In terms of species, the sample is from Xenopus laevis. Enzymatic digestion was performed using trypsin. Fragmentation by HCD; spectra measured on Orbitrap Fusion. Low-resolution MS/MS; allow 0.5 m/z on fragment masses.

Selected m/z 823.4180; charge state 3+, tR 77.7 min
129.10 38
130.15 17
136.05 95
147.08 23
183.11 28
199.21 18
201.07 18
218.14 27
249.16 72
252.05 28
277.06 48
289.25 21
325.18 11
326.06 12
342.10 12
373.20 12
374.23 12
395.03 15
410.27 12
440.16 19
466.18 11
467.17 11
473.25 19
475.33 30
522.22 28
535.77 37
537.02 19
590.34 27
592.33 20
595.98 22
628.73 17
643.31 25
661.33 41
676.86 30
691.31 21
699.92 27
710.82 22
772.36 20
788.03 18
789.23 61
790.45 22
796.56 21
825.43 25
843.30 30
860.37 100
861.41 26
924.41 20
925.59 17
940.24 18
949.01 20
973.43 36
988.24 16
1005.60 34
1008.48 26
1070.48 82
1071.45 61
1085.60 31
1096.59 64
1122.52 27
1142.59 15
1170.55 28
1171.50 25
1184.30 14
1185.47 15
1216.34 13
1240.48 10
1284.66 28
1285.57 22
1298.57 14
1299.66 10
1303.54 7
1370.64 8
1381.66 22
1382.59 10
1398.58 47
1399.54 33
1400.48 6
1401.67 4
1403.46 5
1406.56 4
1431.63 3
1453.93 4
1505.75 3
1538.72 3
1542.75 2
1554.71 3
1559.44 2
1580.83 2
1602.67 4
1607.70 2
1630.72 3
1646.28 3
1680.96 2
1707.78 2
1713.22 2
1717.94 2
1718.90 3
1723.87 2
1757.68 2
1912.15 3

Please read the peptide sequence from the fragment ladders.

Precursor record: m/z 823.4180 | charge 3+ | neutral mass 2467.232 Da.

The y ladder begins at 19.018 (water plus a proton) and is read from the C-terminus:
y1 147.08: +128.06 = K/Q
y2 218.14: +71.06 = A
y3 289.25: +71.11 = A
y4 475.33: +186.08 = W
y5 590.34: +115.01 = D
y6 661.33: +70.99 = A
y7 789.23: +127.90 = K/Q
y8 860.37: +71.14 = A
y9 973.43: +113.06 = L/I
y10 1070.48: +97.05 = P
y12 1298.57: +228.09 = maybe D + L/I, or E + V, or M + P, or N + N; order not shown
Delta mass, final y ion to intact peptide (MH+): 1169.67 = unidentified residues

b series, N-terminal residue first, counted from a proton (1.007):
b2 277.06: +276.05 = maybe E + F, or E + M(+15.99), or L/I + Y; order not shown
b3 440.16: +163.10 = Y
b? 924.41: +484.25 = unidentified residues
b? 1170.55: +246.14 = maybe D + M, or F + V, or M(+15.99) + V; order not shown
b? 1284.66: +114.11 = N
b? 1398.58: +113.92 = N

From these steps alone: [276.05 Da]Y[484.25 Da][246.14 Da]NNPLA(K/Q)ADWAA(K/Q). L is written for L/I.

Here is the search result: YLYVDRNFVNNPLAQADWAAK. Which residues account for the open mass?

YL accounts for the 276.05 gap (calc. 276.147).
VDRN accounts for the 484.25 gap (calc. 484.239).
FV accounts for the 246.14 gap (calc. 246.137).
Whole peptide: calculated 2467.228 Da, measured 2467.232.

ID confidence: 99%
Peak labels: 129.10 [y1-H2O]; 136.05 [immonium Y]; 147.08 [y1]; 201.07 [y2-NH3]; 218.14 [y2]; 249.16 [a2]; 277.06 [b2]; 289.25 [y3]; 440.16 [b3]; 475.33 [y4]; 535.77 [y10 2+]; 590.34 [y5]; 643.31 [y6-H2O or b10 2+]; 661.33 [y6]; 699.92 [b11 2+]; 772.36 [y7-NH3]; 789.23 [y7]; 843.30 [y8-NH3]; 860.37 [y8]; 861.41 [y8 isotope]; 924.41 [b7]; 940.24 [b16 2+]; 973.43 [y9]; 1070.48 [y10]; 1096.59 [y19 2+]; 1142.59 [a9]; 1170.55 [b9]; 1171.50 [b9 isotope]; 1284.66 [b10]; 1285.57 [b10 isotope]; 1298.57 [y12]; 1299.66 [y12 isotope]; 1370.64 [a11]; 1398.58 [b11]; 1399.54 [b11 isotope]